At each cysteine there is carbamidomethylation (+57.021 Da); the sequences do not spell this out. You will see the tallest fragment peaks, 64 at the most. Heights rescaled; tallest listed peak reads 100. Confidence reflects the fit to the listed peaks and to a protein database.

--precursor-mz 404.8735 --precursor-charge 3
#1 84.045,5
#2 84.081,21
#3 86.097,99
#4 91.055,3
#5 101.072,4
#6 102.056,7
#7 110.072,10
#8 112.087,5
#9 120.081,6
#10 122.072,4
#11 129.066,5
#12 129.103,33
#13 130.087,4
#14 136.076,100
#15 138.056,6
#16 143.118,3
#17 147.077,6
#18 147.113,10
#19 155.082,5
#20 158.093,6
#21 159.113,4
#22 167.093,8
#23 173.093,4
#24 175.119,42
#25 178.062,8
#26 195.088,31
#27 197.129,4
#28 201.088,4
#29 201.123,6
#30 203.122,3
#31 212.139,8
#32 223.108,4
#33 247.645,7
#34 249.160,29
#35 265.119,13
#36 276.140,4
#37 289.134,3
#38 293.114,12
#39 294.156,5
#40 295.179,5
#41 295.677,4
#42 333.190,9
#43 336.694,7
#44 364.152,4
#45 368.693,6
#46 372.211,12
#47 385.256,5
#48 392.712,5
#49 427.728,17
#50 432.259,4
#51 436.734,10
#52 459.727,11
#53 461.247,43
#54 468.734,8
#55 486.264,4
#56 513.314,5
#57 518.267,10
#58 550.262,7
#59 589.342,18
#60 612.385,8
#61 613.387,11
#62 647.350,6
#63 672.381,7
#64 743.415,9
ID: LYEAM(ox)KGAGTR
Confidence: very high, 99%
Modifications: oxidation on M5; Molecular formula: C51H85N15O17S; Calculated monoisotopic mass: 1211.5969 Da; Backbone bonds with an ion: 7 of 10; Source protein: Annexin A1 (Anxa1, P10107); Protein's organism: Mus musculus; Neutral mass: 1211.599 Da
Peaks accounted for:
y(1) 175.12
y(3) 333.19
y(5) 461.25
y(6) 589.34
y(6)++ 295.18
y(7)++ 368.69
y(9)++ 468.73
y(10)++ 550.26
y(1)-NH3 158.09
y(7)-CH4SO 672.38
y(7)-CH4SO++ 336.69
y(8)-CH4SO 743.42
y(9)-CH4SO++ 436.73
y(9)-H2O++ 459.73
y(10)-CH4SO++ 518.27
a(2) 249.16
internal GA-CO 101.07
internal GA 129.07
internal EA-CO 173.09
internal EA 201.09
internal YE-CO 265.12
internal M(ox)K 276.14
internal YE 293.11
internal YEA 364.15
immonium E-H2O 84.05
immonium K-NH3 84.08
immonium L/I 86.10
immonium E 102.06
immonium R-NH3 112.09
immonium Y 136.08

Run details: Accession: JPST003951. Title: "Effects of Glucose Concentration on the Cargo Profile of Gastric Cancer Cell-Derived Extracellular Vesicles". Source organism: Mus musculus. Experimental condition: strain: GAN-KP gastric cancer cells; material: extracellular vesicles from conditioned medium. The protein sample was treated with trypsin for digestion. Instrument for these spectra: Q Exactive.